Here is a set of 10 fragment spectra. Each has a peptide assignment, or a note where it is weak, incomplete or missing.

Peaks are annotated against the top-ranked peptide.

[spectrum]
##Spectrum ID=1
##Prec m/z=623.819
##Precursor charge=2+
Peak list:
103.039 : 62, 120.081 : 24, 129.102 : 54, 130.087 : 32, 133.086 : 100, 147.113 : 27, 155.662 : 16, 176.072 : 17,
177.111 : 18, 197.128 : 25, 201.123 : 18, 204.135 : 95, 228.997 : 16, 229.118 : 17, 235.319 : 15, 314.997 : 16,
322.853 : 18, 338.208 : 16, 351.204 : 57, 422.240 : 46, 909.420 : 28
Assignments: {"204.14": "y2", "351.20": "y3", "129.10": "y1-H2O", "422.24": "y4", "130.09": "y1-NH3", "909.42": "y9", "147.11": "y1", "197.13": "a2", "120.08": "imm(F)", "201.12": "int. TV", "229.12": "int. ID", "338.21": "b3"}
Assignment: (-17.03)-QLIDGDTVAFGK
Conf.: 0.90
Could also be: none in contention
Share of listed intensity explained: 61%
Taxon: Cupriavidus necator
Measured neutral mass: 1245.623 Da
Order taken from the database: Q1-I3, D4-V8

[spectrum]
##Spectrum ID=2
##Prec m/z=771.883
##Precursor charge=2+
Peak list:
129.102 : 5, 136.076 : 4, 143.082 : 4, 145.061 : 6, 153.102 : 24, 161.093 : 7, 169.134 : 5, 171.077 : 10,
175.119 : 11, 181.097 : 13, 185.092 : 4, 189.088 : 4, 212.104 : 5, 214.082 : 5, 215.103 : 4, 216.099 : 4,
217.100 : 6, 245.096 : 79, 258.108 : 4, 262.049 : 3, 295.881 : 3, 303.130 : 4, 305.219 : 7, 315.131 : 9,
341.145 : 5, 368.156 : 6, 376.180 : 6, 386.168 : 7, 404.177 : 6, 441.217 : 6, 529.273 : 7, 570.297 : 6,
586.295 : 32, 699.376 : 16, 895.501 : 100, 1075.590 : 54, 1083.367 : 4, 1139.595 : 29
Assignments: {"895.50": "y9", "245.10": "int. PM(+15.99)", "1075.59": "y11-CH4SO", "586.30": "y6", "1139.60": "y11", "699.38": "y7", "175.12": "y1", "171.08": "b2-H2O", "315.13": "b4-H2O", "386.17": "b5-H2O", "161.09": "a2", "529.27": "y5", "376.18": "a5", "145.06": "int. SG", "441.22": "int. PM(+15.99)PV", "217.10": "int. PM(+15.99)-CO", "570.30": "y11++", "404.18": "b5", "216.10": "int. SGA", "258.11": "b3-H2O", "189.09": "b2", "303.13": "int. SSGA"}
Assignment: TSSGAPM(+15.99)PVLGPAGER
Conf.: 0.90
Could also be: none in contention
Share of listed intensity explained: 80%
Measured neutral mass: 1541.751 Da
Order taken from the database: T1-S2, S3-A5, P6-M7, P8-V9, P12-E15

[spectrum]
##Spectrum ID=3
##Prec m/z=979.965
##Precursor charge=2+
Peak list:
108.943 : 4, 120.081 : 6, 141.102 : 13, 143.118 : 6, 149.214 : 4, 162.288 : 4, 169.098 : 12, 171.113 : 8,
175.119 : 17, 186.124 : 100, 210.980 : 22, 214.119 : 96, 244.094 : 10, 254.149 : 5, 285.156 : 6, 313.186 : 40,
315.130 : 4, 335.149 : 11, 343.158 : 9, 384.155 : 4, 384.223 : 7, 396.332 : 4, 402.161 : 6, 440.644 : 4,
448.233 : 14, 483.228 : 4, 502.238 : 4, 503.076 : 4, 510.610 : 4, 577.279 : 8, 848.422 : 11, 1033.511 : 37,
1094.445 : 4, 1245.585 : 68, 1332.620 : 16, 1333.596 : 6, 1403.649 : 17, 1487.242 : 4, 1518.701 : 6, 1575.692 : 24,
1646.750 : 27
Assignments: {"186.12": "a2", "214.12": "b2", "1245.59": "y11", "313.19": "b3", "1033.51": "y9", "1646.75": "y16", "1575.69": "y15", "175.12": "y1", "1403.65": "y13", "1332.62": "y12", "448.23": "y3", "335.15": "y2", "848.42": "y7", "244.09": "int. AGD", "577.28": "y4", "171.11": "int. VA", "384.22": "b4", "1518.70": "y14", "143.12": "int. VA-CO", "315.13": "int. AGDA"}
Assignment: NVVAGDASPDGQGTLEIC(+57.02)R
Conf.: 0.99
Could also be: none in contention
Share of listed intensity explained: 80%
Taxon: Cupriavidus necator
Measured neutral mass: 1957.915 Da
Order taken from the database: N1-V2, P9-D10, G11-Q12, G13-L15

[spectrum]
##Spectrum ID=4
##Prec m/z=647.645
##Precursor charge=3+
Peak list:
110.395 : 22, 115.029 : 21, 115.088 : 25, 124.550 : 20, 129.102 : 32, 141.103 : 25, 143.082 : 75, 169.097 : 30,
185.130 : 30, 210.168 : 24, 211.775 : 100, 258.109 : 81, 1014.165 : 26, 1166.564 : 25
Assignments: {"258.11": "b3", "143.08": "b2", "1166.56": "y11", "115.09": "a2"}
Assignment: AADVPAYSPANHTGTANQR
Conf.: 0.60
Could also be: none in contention
Measured neutral mass: 1939.913 Da

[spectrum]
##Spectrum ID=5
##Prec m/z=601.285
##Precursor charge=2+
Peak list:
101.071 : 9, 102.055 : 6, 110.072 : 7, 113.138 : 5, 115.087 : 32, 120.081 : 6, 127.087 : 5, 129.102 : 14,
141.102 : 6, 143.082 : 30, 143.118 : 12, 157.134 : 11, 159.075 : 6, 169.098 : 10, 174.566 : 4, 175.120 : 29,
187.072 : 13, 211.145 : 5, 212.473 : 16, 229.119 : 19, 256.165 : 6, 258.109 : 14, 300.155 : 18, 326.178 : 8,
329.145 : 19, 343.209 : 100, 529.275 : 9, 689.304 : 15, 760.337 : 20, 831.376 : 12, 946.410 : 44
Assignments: {"343.21": "y3", "946.41": "y9", "115.09": "a2", "143.08": "b2", "175.12": "y1", "760.34": "y7", "229.12": "int. ID", "300.16": "int. AID", "689.30": "y6", "258.11": "int. DAA", "187.07": "int. DA", "831.38": "y8", "169.10": "int. PA", "529.28": "y5", "326.18": "y3-NH3", "256.17": "b3", "159.08": "int. DA-CO", "141.10": "int. PA-CO"}
Assignment: AAIDAAC(+57.02)ADPAR
Conf.: 0.99
Could also be: none in contention
Share of listed intensity explained: 76%
Taxon: Cupriavidus necator
Measured neutral mass: 1200.555 Da
Order taken from the database: A8-D9, P10-A11

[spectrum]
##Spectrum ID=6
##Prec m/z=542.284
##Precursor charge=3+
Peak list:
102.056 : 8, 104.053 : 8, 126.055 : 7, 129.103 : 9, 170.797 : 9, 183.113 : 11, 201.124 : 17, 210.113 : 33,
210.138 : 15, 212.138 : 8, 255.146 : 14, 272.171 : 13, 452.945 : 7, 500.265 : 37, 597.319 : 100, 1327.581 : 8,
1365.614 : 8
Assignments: {"597.32": "y5", "500.27": "y4", "201.12": "a2", "255.15": "y2-NH3", "272.17": "y2", "102.06": "a1", "104.05": "imm(M)"}
Assignment: EVSLNETGVVPPMPR
Conf.: 0.60
Could also be: none in contention
Measured neutral mass: 1623.830 Da

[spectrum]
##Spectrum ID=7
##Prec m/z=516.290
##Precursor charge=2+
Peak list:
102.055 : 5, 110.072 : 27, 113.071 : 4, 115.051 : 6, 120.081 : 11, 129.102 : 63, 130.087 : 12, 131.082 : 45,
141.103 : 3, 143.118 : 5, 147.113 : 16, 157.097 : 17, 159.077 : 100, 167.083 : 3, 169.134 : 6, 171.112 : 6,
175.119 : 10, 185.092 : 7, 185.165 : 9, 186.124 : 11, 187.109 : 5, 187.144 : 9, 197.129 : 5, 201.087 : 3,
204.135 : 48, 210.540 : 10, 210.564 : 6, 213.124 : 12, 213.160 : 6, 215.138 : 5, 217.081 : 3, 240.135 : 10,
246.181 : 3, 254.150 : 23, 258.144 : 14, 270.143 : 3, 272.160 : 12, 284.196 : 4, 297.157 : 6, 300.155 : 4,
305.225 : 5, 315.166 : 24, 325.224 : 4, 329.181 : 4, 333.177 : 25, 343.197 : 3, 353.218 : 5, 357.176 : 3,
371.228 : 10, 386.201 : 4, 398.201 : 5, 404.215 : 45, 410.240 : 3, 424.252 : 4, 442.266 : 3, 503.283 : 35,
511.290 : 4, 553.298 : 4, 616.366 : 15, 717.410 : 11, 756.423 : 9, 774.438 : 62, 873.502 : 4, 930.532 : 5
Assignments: {"159.08": "b2", "129.10": "y1-H2O", "774.44": "y8", "204.14": "y2", "404.22": "y4", "131.08": "a2", "503.28": "y5", "333.18": "y3", "315.17": "b4", "254.15": "int. GTI-H2O", "157.10": "int. GV", "147.11": "y1", "616.37": "y6", "258.14": "b3", "272.16": "int. GTI", "130.09": "y1-NH3", "186.12": "y2-H2O", "717.41": "y7", "240.14": "b3-H2O", "371.23": "int. VGTI", "187.14": "int. TI-CO", "185.17": "int. IV-CO", "756.42": "y8-H2O", "171.11": "int. VA", "213.16": "int. IV", "297.16": "b4-H2O", "215.14": "int. TI", "930.53": "y10", "187.11": "y2-NH3", "197.13": "int. TI-H2O", "102.06": "imm(E)", "398.20": "b5-H2O", "143.12": "int. VA-CO", "511.29": "b6-H2O", "873.50": "y9", "300.16": "int. VAE", "386.20": "y4-H2O", "284.20": "int. IVA", "357.18": "int. VAEG", "201.09": "int. AE"}
Assignment: TGVGTIVAEGK
Conf.: 0.99
Could also be: none in contention
Share of listed intensity explained: 83%
Taxon: Cupriavidus necator
Measured neutral mass: 1030.565 Da
Order taken from the database: none

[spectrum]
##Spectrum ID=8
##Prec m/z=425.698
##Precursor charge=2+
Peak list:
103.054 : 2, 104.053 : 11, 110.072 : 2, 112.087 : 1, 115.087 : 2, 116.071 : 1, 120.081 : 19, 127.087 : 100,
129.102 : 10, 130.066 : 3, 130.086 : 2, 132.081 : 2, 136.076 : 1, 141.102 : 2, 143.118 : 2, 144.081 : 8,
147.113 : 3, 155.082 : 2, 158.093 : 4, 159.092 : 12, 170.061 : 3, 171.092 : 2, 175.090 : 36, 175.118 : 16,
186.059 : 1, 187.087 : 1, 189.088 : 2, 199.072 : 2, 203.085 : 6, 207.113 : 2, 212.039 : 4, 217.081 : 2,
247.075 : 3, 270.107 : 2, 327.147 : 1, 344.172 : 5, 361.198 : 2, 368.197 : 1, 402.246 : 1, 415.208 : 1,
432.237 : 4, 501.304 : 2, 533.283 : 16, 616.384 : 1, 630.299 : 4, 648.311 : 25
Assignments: {"175.09": "a2", "648.31": "y5", "533.28": "y4", "175.12": "y1", "159.09": "imm(W)", "104.05": "imm(M)", "203.09": "b2", "344.17": "y2-NH3", "158.09": "y1-NH3", "630.30": "y5-H2O", "432.24": "y3", "247.08": "int. MD", "361.20": "y2", "199.07": "int. DT-H2O", "217.08": "int. DT", "189.09": "int. DT-CO", "112.09": "imm(R-NH3)", "415.21": "y3-NH3"}
Assignment: AMDTAWR
Conf.: 0.99
Could also be: none in contention
Share of listed intensity explained: 45%
Taxon: Cupriavidus necator
Measured neutral mass: 849.381 Da
Order taken from the database: A1-M2

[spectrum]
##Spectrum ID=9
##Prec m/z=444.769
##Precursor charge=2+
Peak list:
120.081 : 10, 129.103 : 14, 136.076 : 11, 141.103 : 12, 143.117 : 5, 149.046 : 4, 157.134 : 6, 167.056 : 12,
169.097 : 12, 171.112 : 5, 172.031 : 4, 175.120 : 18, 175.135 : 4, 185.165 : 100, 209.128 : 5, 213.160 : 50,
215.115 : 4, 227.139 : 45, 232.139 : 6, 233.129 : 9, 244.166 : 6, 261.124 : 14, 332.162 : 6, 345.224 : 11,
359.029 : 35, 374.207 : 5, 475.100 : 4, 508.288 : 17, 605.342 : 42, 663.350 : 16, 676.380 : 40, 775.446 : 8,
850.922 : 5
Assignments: {"185.17": "a2", "213.16": "b2", "605.34": "y5", "676.38": "y6", "175.12": "y1", "508.29": "y4", "261.12": "int. PY", "141.10": "int. AP-CO", "169.10": "int. AP", "136.08": "imm(Y)", "345.22": "y3", "233.13": "int. PY-CO", "775.45": "y7", "232.14": "y2", "332.16": "int. APY", "143.12": "int. VA-CO", "374.21": "int. PYI", "171.11": "int. VA", "215.12": "y2-NH3"}
Assignment: LVAPYIGR
Conf.: 0.99
Could also be: none in contention
Share of listed intensity explained: 69%
Taxon: Cupriavidus necator
Measured neutral mass: 887.523 Da
Order taken from the database: none

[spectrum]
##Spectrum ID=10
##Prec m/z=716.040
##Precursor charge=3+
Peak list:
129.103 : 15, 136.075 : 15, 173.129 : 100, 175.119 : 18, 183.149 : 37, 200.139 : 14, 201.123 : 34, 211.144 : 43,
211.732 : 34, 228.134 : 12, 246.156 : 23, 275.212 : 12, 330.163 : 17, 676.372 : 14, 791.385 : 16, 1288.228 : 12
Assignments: {"173.13": "a2", "211.14": "int. IP", "183.15": "int. IP-CO", "201.12": "b2", "246.16": "y2", "175.12": "y1", "330.16": "b3", "791.39": "y7", "200.14": "int. LN-CO", "676.37": "y6", "228.13": "int. LN"}
Assignment: SIELNIPLVSAAM(+15.99)DTVTEAR
Conf.: 0.90
Could also be: none in contention
Share of listed intensity explained: 79%
Taxon: Cupriavidus necator
Measured neutral mass: 2145.098 Da
Order taken from the database: S1-I2, L4-M13, T15-E18

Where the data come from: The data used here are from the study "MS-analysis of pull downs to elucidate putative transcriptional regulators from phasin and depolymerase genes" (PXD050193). The sample material stems from Cupriavidus necator H16. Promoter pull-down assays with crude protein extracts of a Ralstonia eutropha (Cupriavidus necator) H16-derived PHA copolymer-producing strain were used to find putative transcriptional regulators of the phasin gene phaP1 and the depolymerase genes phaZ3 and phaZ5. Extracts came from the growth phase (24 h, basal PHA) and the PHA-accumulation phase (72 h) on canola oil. Enzyme: trypsin. The data come from Q Exactive HF. Multiply charged fragments may be listed at their singly charged m/z, since the data were charge-deconvoluted.